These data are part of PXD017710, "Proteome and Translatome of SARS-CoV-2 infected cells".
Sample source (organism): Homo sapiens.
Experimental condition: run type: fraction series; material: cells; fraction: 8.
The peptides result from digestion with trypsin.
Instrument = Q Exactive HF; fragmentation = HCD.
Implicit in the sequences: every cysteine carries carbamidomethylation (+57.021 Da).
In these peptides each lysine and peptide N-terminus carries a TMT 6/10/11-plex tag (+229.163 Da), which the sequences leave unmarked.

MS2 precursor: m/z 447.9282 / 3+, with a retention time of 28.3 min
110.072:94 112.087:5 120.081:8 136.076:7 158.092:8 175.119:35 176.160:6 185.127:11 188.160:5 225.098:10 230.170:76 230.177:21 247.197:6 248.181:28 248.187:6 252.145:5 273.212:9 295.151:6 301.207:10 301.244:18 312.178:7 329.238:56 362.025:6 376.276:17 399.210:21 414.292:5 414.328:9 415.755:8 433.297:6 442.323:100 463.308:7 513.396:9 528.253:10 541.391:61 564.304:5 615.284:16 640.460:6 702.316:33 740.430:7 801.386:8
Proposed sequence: VIVVSSESHR
ID confidence: near certain
Molecular formula: C55[13C]4H101N16[15N]O18
Matched intensity: 76%
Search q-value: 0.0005
From protein: WW domain-containing oxidoreductase (WWOX, Q9NZC7)
Residues: 255-264
Species: Homo sapiens
Neutral mass: 1340.763 Da
Peaks accounted for: 442.323 = b2 | 110.072 = H immonium | 230.170 = tag ion | 541.391 = b3 | 329.238 = b1 | 175.119 = y1 | 702.316 = y6 | 399.210 = y3 | 301.244 = a1 | 615.284 = y5 | 225.098 = SH internal | 528.253 = y4 | 513.396 = a3 | 414.328 = a2 | 158.092 = y1-NH3 | 801.386 = y7 | 312.178 = y2 | 640.460 = b4 | 295.151 = y2-NH3 | 112.087 = R-NH3 immonium